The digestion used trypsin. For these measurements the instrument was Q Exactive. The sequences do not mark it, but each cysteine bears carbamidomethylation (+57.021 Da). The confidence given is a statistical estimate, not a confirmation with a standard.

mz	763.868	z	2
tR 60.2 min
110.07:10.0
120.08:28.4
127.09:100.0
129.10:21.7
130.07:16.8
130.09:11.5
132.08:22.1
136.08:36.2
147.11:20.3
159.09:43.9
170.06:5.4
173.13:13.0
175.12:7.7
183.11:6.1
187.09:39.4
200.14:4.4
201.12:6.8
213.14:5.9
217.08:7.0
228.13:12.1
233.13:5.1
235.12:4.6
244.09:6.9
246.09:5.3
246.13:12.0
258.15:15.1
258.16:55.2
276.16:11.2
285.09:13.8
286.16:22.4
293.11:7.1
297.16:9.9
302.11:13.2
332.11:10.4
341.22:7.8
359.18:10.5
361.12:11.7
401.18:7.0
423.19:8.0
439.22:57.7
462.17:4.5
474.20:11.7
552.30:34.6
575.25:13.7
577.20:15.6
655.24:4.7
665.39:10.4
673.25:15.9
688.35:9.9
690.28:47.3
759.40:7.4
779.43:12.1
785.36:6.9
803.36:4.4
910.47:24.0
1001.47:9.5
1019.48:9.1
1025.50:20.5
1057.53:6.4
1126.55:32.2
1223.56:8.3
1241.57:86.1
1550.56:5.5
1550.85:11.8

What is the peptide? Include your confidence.
VWDTDMNLIYEK - 99%

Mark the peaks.
| m/z | ion |
|---|---|
| 129.10 | y1-18 |
| 130.09 | y1-17 |
| 136.08 | imm. Y |
| 147.11 | y1 |
| 159.09 | imm. W |
| 200.14 | NL-28 internal |
| 217.08 | DT internal |
| 228.13 | NL internal |
| 246.09 | MN internal |
| 258.15 | y2-18 |
| 258.16 | a2 |
| 276.16 | y2 |
| 286.16 | b2 |
| 293.11 | YE internal |
| 302.11 | WD internal |
| 332.11 | DTD internal |
| 341.22 | NLI internal |
| 359.18 | MNL internal |
| 361.12 | DMN internal |
| 401.18 | b3 |
| 439.22 | y3 |
| 462.17 | TDMN internal |
| 474.20 | DMNL internal |
| 552.30 | y4 |
| 665.39 | y5 |
| 779.43 | y6 |
| 910.47 | y7 |
| 1025.50 | y8 |
| 1126.55 | y9 |
| 1223.56 | y10-18 |
| 1241.57 | y10 |

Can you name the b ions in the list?
b2 and b3.